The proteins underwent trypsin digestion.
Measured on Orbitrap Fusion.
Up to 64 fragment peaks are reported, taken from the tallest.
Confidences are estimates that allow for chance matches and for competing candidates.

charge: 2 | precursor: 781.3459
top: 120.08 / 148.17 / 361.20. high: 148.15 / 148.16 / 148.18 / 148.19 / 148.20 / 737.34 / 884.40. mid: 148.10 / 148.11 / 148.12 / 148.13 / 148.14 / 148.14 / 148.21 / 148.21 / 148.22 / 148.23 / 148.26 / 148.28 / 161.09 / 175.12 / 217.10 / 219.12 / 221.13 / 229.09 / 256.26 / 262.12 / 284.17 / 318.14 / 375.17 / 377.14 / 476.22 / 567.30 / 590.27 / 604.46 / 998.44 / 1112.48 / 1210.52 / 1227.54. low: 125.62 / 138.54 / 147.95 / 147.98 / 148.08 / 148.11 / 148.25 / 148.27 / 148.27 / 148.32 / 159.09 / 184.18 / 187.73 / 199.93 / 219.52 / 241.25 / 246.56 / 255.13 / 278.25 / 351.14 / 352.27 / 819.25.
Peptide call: STFNNNFFNDWR - 99%
Modifications: none
Elemental formula: C71H92N20O21
Calculated mass: 1560.6746 Da
Intensity explained: 37%
Backbone bonds with an ion: 8 of 11
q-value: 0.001
Measured neutral mass: 1560.677 Da
Residues the ladder does not order: S1-N4
Peak annotations: y1 = 175.12; y2 = 361.20; y3 = 476.22; y4 = 590.27; y5 = 737.34; y6 = 884.40; y7 = 998.44; y8 = 1112.48; b3-H2O = 318.14; a2 = 161.09; internal-FND = 377.14; imm. F = 120.08; imm. W = 159.09